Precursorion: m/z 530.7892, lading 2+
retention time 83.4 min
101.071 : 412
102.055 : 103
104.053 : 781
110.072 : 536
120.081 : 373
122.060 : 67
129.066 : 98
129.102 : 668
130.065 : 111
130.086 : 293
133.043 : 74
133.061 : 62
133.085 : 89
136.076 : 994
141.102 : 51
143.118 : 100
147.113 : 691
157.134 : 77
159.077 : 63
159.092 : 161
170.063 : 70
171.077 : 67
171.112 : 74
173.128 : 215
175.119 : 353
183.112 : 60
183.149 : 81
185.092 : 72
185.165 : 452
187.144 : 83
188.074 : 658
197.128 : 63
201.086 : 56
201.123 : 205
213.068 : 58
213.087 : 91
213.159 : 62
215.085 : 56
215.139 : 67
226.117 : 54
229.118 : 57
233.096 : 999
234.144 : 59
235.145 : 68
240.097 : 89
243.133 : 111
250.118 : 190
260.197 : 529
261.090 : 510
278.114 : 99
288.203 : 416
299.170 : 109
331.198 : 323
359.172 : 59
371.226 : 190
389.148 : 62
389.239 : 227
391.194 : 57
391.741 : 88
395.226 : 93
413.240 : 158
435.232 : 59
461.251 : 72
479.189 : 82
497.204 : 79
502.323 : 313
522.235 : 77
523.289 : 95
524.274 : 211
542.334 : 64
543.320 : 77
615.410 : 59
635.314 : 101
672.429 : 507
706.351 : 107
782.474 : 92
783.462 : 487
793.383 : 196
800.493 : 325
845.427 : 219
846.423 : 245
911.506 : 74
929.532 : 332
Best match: MEQGLLEIK
ID confidence: confident
Calculated mass: 1059.5634 Da
Error: +0.4 ppm
Share of listed intensity explained: 47%
Bond coverage: 8 of 8
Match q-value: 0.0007
Precursor neutral mass: 1059.564 Da
Termini: one end was not made by the enzyme
What each peak is: imm. Q 101.071; imm. E 102.055; imm. M 104.053; y1-H2O 129.102; y1-NH3 130.086; y1 147.113; a2 233.096; y2 260.197; b2 261.090; int(QGL) 299.170; y3-H2O 371.226; b3 389.148; y3 389.239; y7-H2O++ 391.741; int(GLLE) 413.240; y4 502.323; y5 615.410; y6 672.429; y7-H2O 782.474; y7-NH3 783.462; y7 800.493; y8 929.532

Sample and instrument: Proteins were proteolysed with trypsin. The instrument in this experiment was Q Exactive HF; ions were fragmented by HCD.